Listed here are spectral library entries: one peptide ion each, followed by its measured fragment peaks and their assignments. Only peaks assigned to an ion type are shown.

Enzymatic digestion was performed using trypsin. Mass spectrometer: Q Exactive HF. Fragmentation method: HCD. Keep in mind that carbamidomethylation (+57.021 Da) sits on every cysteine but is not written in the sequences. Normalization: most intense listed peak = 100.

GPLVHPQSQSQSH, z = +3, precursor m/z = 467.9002
101.071	9	Imm-Q
110.072	92	Imm-H
127.087	100	a2
138.067	2	y1-H2O
155.082	60	b2
156.077	56	y1
183.150	10	internal PL-CO
198.125	2	internal PQ-CO
209.140	10	internal VH-CO
211.145	7	internal PL
216.098	6	internal QS
225.099	11	y2-H2O
226.119	15	internal PQ
235.119	9	internal HP
237.135	32	internal VH
240.171	4	a3
243.109	26	y2
268.166	9	b3
310.213	3	internal PLV
313.152	4	internal PQS
350.219	37	internal LVH
354.141	4	y3-NH3
440.700	4	y8-H2O^2+
441.197	10	y8-NH3^2+
447.271	6	internal PLVH
448.896	9	y12^3+
449.704	27	y8^2+
458.198	14	y4
476.299	5	a5
504.294	5	b5
509.229	16	y9-H2O^2+
518.233	22	y9^2+
567.773	6	y10^2+
569.237	5	y5-NH3
615.802	4	y11-NH3^2+
624.311	21	y11^2+
655.281	3	y6-H2O
656.298	5	internal PQSQSQ
673.290	22	y6
784.324	7	y7-NH3
801.348	3	y7
880.393	9	y8-H2O
881.378	9	y8-NH3
898.403	62	y8
Reliability: 0.99

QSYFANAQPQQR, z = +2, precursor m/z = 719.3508
101.072	9	a1
112.087	2	Imm-R-NH3
120.081	53	Imm-F
136.076	51	Imm-Y
175.120	16	y1
186.087	2	internal AN
188.104	11	a2
198.088	25	b2-H2O
199.072	7	b2-NH3
216.098	27	b2
219.112	2	internal FA
226.120	5	internal QP
251.104	3	internal SY
283.144	8	internal YF-CO
303.178	6	y2
311.139	6	internal YF
314.144	2	internal NAQ
333.154	5	internal FAN
354.177	2	internal QPQ
361.151	25	b3-H2O
362.136	8	b3-NH3
379.162	20	b3
404.192	3	internal FANA
508.220	6	b4-H2O
509.205	16	b4-NH3
510.275	8	y4-H2O
511.263	16	y4-NH3
528.290	100	y4
656.344	29	y5
710.344	40	precursor-H2O^2+
727.386	37	y6
764.341	2	b7-H2O
765.328	11	b7-NH3
824.405	7	y7-NH3
841.429	59	y7
892.401	3	b8-H2O
895.444	7	y8-NH3
912.466	82	y8
1042.506	2	y9-NH3
1059.535	47	y9
1222.597	26	y10
1309.630	8	y11
Reliability: 0.90